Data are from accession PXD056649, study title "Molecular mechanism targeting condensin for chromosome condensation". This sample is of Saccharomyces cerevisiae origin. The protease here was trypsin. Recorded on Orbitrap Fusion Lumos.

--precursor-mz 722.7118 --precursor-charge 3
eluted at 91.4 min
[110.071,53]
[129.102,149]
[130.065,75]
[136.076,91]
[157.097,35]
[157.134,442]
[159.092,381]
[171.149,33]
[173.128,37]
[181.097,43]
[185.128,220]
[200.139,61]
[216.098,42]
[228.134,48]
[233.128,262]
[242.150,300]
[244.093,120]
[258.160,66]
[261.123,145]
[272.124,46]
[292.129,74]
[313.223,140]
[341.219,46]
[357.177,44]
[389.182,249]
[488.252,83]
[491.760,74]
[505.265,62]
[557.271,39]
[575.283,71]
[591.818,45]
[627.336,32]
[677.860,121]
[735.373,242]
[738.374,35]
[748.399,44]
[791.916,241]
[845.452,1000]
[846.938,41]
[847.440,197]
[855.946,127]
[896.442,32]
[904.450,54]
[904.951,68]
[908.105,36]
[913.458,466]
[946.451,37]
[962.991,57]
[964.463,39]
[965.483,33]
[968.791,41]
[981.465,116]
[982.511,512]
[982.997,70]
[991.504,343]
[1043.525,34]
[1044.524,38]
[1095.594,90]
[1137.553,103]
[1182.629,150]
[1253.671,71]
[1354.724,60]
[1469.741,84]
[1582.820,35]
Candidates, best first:
* ALGVDQLDTASIHPSRPLFE (near certain)
Mods: none
Elemental formula: C96H152N26O31
Calculated monoisotopic mass: 2165.1117 Da
Bonds covered: 14 of 19
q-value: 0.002
Protein match: 5'-AMP-activated protein kinase subunit gamma (SNF4, P12904)
Neutral mass: 2165.114 Da
Cleavage: one end was not made by the enzyme
Stretches of unproven order: A1-L2, S15-R16, P17-E20
What each peak is: 110.07 H immonium; 129.10 internal-GV-CO; 157.10 internal-GV; 157.13 a2; 185.13 b2; 216.10 internal-DQ-CO; 242.15 b3; 244.09 internal-DQ; 272.12 internal-GVD; 313.22 a4; 341.22 b4; 357.18 internal-DQL; 491.76 y8^2; 505.27 y4; 591.82 y10^2; 627.34 y11^2; 677.86 y12^2; 735.37 y13^2; 748.40 y6; 791.92 y14^2; 845.45 y7; 846.94 y15-H2O^2; 855.95 y15^2; 896.44 b9-NH3; 904.45 y16-H2O^2; 904.95 y16-NH3^2; 913.46 b9; 962.99 y17^2; 965.48 y8-NH3; 982.51 y8; 983.00 y18-NH3^2; 991.50 y18^2; 1095.59 y9; 1182.63 y10; 1253.67 y11; 1354.72 y12; 1469.74 y13; 1582.82 y14